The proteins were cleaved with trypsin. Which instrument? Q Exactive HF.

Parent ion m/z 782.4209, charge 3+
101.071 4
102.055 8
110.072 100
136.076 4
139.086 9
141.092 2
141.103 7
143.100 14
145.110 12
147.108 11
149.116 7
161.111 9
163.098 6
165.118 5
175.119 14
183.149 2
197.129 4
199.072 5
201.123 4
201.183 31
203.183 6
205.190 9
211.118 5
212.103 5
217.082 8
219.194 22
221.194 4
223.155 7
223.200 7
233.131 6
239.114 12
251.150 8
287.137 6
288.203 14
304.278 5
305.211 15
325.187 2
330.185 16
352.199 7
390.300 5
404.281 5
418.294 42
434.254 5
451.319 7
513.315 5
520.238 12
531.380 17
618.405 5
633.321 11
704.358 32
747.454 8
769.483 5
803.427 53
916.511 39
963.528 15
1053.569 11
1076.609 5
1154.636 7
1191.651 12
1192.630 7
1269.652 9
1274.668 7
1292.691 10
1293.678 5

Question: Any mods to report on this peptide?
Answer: Yes, it carries an iTRAQ 8-plex tag on the N-terminus.

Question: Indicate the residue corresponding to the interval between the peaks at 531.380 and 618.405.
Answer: With a residue mass of 87.032, serine (S) matches the gap of 87.025.

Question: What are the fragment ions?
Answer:
520.24 y4
633.32 y5
704.36 y6
803.43 y7
916.51 y8
1053.57 y9
1269.65 y11
418.29 b1
531.38 b2
618.41 b3
747.45 b4
963.53 b6
1076.61 b7
1191.65 b8
1292.69 b9
287.14 y2-NH3
1274.67 b9-H2O
390.30 a1
199.07 int(SE-H2O)
201.12 int(LS)
211.12 int(TH-CO)
217.08 int(SE)
223.16 int(HL-CO)
239.11 int(TH)
251.15 int(HL)
352.20 int(THL)
102.06 imm(E)
110.07 imm(H)
305.21 cleaved tag

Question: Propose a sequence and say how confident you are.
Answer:
1. (+304.21)-ILSESEIDTHLVALSERE - 0.99

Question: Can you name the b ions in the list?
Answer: b1, b2, b3, b4, b6, b7, b8 and b9.

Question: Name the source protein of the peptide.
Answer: Proteasome subunit alpha type-6 (PSMA6, A0A3Q1EST7), residues 304 to 321.

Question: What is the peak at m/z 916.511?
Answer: The signal at m/z 916.511 is annotated y8: the last 8 residues (LVALSERE), charge 1+.

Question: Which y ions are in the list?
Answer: y4, y5, y6, y7, y8, y9 and y11.